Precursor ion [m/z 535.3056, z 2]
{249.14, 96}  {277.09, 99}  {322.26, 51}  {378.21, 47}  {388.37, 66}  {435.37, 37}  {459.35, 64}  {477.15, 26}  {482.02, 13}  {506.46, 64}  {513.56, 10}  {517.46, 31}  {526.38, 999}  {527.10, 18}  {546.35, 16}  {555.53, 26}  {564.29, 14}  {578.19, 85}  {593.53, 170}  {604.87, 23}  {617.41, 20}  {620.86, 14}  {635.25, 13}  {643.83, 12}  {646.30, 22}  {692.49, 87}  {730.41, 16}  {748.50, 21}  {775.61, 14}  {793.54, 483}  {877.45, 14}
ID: YLTVSALFR (99%)
PTMs: none
Elemental formula: C51H80N12O13
Calculated mass: 1068.5968 Da
Precursor mass error: -0.1 ppm
Bonds covered: 6 of 8
Observed mass: 1068.597 Da
Stretches of unproven order: Y1-L2, F8-R9
What each peak is:
249.14  a2
277.09  b2
322.26  y2
378.21  b3
388.37  y7-H2O^2
435.37  y3
459.35  b4-H2O
477.15  b4
506.46  y4
526.38  precursor-H2O^2
593.53  y5
617.41  b6-H2O
692.49  y6
748.50  b7
793.54  y7

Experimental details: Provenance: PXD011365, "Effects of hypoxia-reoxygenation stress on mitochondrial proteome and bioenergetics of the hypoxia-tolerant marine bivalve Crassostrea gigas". Species: Magallana gigas. Sample conditions: material: gill mitochondria. Enzyme used for proteolysis: trypsin. Dissociation method: CID. Fragment m/z values are accurate only to about 0.5.